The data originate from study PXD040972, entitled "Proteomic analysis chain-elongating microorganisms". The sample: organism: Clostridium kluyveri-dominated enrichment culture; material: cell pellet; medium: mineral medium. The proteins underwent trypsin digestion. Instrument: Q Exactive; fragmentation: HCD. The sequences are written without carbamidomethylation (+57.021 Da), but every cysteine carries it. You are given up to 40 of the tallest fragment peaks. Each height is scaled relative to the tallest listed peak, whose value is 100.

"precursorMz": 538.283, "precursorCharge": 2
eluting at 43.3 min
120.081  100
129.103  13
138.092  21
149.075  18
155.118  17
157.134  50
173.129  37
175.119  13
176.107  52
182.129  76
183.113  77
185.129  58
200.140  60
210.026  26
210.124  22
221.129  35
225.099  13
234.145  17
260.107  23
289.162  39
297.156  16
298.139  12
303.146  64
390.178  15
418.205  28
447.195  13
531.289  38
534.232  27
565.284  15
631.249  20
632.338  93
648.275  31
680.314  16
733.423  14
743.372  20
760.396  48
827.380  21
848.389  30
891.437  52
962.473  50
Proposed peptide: IAMQTLEGGR
Confidence in the match: firm
Modified residues: none; Chemical formula: C44H78N14O15S; Precursor neutral mass: 1074.551 Da; Order taken from the database: none
Peak labels: 632.34: y6 | 185.13: b2 | 891.44: y8 | 962.47: y9 | 157.13: a2 | 760.40: y7 | 289.16: y3 | 531.29: y5 | 418.21: y4 | 743.37: y7-17 | 175.12: y1